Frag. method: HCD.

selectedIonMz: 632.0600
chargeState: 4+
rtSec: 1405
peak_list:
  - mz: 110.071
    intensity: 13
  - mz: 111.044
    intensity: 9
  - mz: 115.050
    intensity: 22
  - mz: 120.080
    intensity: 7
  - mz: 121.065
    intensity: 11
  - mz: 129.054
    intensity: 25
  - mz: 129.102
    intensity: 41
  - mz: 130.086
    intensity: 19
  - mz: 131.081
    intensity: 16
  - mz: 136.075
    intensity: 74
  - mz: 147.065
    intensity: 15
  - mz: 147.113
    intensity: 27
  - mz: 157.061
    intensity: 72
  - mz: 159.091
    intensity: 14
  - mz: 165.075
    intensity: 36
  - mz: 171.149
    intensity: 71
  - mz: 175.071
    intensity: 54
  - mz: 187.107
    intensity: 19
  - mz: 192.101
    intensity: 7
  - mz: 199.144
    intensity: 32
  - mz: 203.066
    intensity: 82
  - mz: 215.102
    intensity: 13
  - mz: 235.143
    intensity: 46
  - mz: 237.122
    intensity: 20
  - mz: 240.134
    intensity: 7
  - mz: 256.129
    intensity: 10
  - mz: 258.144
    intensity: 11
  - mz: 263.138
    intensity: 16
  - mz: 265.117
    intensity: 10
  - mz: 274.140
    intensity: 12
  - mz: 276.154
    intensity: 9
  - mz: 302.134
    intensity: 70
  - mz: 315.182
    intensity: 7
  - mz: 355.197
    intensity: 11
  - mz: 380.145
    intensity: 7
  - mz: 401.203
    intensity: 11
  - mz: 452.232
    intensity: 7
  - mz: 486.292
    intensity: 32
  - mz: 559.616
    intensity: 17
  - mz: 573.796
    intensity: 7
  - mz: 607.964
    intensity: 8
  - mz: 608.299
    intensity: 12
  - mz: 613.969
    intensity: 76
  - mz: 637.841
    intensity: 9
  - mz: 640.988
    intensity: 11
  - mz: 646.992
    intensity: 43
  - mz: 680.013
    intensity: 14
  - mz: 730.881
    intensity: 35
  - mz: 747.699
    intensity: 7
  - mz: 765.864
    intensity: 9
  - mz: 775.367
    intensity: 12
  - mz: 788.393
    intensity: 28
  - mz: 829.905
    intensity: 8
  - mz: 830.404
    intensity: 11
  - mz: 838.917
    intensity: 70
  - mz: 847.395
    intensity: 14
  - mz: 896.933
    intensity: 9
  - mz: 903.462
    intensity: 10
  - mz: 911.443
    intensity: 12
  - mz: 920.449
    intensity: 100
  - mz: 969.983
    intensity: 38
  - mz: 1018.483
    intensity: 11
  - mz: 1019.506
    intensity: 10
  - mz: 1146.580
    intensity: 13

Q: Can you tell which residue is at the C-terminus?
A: K = lysine.

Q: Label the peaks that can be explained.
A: 129.102 y1-H2O | 130.086 y1-NH3 | 136.075 imm Y | 147.113 y1 | 159.091 imm W | 258.144 y2-H2O | 276.154 y2 | 302.134 internal SDV | 380.145 internal YTD | 452.232 y7 2+ | 486.292 y4 | 559.616 y13 3+ | 573.796 y9 2+ | 613.969 y14 3+ | 637.841 y10 2+ | 730.881 y11 2+ | 775.367 y6 | 788.393 y12 2+ | 829.905 y13-H2O 2+ | 830.404 y13-NH3 2+ | 838.917 y13 2+ | 903.462 y7 | 911.443 y14-H2O 2+ | 920.449 y14 2+ | 1018.483 y8 | 1146.580 y9

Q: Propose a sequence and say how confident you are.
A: {"PRSDVMYTDWKKDKC(+57.02)EPLEK": "99%"}